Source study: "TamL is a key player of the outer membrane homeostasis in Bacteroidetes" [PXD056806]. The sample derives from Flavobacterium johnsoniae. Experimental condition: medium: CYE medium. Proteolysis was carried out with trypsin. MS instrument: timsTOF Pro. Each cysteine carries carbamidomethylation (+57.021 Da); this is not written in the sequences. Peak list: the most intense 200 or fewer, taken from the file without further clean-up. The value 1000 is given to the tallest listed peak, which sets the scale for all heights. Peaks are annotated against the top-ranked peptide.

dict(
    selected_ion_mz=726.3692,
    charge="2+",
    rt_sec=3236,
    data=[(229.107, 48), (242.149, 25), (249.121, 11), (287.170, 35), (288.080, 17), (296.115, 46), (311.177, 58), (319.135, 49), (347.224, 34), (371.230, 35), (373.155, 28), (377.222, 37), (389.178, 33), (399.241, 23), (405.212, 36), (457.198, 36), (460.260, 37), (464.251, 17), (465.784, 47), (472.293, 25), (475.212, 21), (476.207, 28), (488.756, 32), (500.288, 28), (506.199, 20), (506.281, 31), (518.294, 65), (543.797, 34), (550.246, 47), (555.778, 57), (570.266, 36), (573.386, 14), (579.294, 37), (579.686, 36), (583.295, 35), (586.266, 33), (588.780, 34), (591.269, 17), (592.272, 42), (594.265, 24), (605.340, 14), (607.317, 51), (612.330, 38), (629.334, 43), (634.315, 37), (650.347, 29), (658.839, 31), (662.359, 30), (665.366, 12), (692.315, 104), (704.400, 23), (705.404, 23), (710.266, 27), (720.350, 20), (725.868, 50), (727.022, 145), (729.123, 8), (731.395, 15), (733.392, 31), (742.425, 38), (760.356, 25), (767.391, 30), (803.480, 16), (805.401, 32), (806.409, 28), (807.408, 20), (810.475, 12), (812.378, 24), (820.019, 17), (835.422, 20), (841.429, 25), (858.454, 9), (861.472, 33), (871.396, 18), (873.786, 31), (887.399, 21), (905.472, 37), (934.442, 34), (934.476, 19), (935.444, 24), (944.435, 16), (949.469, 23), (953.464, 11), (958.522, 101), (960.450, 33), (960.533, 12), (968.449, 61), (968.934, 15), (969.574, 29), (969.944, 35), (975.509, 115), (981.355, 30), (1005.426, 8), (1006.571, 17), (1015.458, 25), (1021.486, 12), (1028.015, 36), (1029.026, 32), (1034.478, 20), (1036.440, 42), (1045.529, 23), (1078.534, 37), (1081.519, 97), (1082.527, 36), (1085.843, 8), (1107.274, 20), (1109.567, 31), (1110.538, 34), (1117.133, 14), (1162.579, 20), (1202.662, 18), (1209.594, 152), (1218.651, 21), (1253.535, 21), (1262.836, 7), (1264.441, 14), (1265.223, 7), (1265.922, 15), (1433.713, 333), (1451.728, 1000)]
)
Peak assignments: [(371.230, "b3"), (500.288, "b4-H2O"), (518.294, "b4"), (591.269, "y5"), (629.334, "b5-H2O"), (692.315, "y6"), (742.425, "b6-H2O"), (805.401, "y7"), (806.409, "y7 isotope"), (807.408, "y7 2nd isotope"), (861.472, "b7"), (934.442, "y8"), (935.444, "y8 isotope"), (1081.519, "y9"), (1082.527, "y9 isotope"), (1209.594, "y10"), (1451.728, "p")]
Sequences that fit:
1) ELKFELTGNMNR	very likely
PTMs: none | Theoretical neutral mass: 1450.7238 Da | Error: -0.0 ppm | Matched intensity: 34% | Bonds covered: 6 of 11 | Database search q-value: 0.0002 | Precursor neutral mass: 1450.724 Da | Order not shown by the fragments: E1-L2, G8-R12